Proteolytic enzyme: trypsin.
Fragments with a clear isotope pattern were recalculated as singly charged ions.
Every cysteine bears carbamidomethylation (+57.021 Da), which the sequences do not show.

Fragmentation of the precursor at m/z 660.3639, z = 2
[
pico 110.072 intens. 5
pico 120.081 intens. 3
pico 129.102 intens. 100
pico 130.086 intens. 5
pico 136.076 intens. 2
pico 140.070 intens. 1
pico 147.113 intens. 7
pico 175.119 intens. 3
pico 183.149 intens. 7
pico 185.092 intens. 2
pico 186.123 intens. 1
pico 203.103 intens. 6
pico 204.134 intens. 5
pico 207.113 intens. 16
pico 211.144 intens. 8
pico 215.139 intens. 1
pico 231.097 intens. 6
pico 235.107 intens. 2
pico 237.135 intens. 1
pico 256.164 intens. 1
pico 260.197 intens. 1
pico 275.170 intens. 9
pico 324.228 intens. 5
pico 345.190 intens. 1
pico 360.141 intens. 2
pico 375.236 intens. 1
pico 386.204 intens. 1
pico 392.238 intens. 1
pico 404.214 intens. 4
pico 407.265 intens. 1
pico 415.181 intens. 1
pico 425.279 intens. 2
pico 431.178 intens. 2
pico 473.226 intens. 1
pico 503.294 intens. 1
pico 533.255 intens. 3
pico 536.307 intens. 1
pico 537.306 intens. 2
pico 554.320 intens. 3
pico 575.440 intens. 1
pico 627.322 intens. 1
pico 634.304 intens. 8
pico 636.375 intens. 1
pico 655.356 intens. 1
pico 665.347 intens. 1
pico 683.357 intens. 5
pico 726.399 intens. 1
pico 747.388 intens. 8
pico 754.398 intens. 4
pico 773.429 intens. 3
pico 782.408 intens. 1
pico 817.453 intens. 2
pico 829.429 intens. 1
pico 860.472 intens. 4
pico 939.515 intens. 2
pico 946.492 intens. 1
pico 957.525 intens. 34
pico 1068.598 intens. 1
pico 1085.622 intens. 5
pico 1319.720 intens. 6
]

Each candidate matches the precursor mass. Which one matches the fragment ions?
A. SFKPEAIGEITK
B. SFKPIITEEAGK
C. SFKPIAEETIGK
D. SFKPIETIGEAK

Select B (SFKPIITEEAGK).

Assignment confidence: confident
Ions assigned: 120.08 = immonium F | 129.10 = y1-H2O | 130.09 = y1-NH3 | 147.11 = y1 | 186.12 = y2-H2O | 204.13 = y2 | 207.11 = a2 | 235.11 = b2 | 275.17 = y3 | 324.23 = int(PII) | 345.19 = b3-H2O | 360.14 = int(TEE) | 386.20 = y4-H2O | 404.21 = y4 | 425.28 = int(PIIT) | 431.18 = int(TEEA) | 473.23 = int(ITEE) | 533.26 = y5 | 554.32 = int(PIITE) | 634.30 = y6 | 683.36 = int(PIITEE) | 747.39 = y7 | 860.47 = y8 | 939.52 = y9-H2O | 957.53 = y9 | 1068.60 = y10-NH3 | 1085.62 = y10 | 1319.72 = parent